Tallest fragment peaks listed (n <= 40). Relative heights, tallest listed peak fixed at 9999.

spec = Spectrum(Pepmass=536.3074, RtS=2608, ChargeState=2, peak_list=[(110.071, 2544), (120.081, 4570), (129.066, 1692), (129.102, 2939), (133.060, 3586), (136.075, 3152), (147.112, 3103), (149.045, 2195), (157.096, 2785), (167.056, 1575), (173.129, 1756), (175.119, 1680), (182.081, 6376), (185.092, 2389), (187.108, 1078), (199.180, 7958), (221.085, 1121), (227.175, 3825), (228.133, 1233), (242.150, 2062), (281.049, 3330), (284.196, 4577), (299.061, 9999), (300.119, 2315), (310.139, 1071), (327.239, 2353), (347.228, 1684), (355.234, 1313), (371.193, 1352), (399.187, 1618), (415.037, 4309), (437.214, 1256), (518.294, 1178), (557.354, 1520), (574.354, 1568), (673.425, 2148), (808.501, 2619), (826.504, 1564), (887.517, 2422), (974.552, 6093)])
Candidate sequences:
- PSDVVQVSLK - very strong, 99%
Cleavages seen: 7 of 9 | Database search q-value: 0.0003 | Order not fixed by the main ion series: Q6-V7, S8-L9
Peak identities: y1-H2O 129.102, y1 147.112, a2 157.096, b2 185.092, b3 300.119, y3 347.228, a4 371.193, b4 399.187, y5 574.354, y6 673.425, y8 887.517, y9 974.552

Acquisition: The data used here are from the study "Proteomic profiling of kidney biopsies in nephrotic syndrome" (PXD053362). Sample from Homo sapiens. Kidney biopsies from children and adults with idiopathic nephrotic syndrome, classified as minimal change disease or focal segmental glomerulosclerosis across three age groups, were laser-microdissected into glomeruli and tubulointerstitium and analysed by label-free proteomics. The aim was to find proteomic patterns related to histological pattern and age. Sample conditions: material: laser-microdissected kidney biopsy tissue (FFPE); clinical group: idiopathic nephrotic syndrome. Digestion was done with trypsin. Instrument: Orbitrap Exploris 480 (fragmentation by HCD).